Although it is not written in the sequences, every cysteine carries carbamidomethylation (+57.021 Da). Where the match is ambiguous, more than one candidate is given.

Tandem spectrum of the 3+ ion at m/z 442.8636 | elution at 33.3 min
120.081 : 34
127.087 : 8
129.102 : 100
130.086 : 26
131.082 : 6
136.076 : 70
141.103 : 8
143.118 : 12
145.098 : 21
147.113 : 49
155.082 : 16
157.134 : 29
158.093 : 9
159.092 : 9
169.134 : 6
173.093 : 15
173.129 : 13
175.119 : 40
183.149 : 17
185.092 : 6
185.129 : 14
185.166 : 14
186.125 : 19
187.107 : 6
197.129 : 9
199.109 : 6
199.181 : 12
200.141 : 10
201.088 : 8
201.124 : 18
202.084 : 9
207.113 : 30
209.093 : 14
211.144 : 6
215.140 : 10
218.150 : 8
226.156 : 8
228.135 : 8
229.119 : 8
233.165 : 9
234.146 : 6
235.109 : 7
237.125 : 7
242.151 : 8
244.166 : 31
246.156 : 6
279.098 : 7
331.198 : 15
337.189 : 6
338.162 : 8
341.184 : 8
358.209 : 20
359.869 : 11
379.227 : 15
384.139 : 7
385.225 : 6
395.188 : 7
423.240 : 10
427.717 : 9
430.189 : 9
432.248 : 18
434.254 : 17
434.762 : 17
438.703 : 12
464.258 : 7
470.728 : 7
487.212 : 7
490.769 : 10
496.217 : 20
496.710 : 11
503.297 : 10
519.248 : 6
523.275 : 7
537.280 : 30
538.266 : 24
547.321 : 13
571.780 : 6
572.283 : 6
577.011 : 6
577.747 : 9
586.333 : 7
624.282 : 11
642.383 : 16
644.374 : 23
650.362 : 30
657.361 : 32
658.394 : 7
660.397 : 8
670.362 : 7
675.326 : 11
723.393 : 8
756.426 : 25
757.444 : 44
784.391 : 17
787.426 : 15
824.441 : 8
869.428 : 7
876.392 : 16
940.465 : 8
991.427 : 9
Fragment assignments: imm(Y) = 136.076 | y1 = 175.119 | imm(F) = 120.081 | y4 = 538.266 | a2 = 145.098 | y8^2+ = 496.217 | b2-H2O = 155.082 | y7 = 876.392 | b2 = 173.093 | y7^2+ = 438.703 | y5 = 675.326 | y3 = 423.240 | y7-NH3^2+ = 430.189 | y9^2+ = 577.747 | y1-NH3 = 158.093 | y8 = 991.427 | y5^2+ = 338.162 | y8-H2O^2+ = 487.212 | y6^2+ = 395.188
Proposed peptides:
1) ATYDSNHDTFR | 0.99
Formula: C56H79N17O21 | Theoretical neutral mass: 1325.5636 Da | Error: +4.0 ppm | Backbone bonds with an ion: 8 of 10 | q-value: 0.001 | Residues the ladder does not order: A1-T2, T9-F10

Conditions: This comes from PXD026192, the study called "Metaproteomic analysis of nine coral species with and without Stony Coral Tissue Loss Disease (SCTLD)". Sample conditions: organism: Diploria labyrinthiformis; material: coral nubbin (tissue with skeleton). The proteins were cleaved with trypsin. Spectra from Orbitrap Fusion Lumos.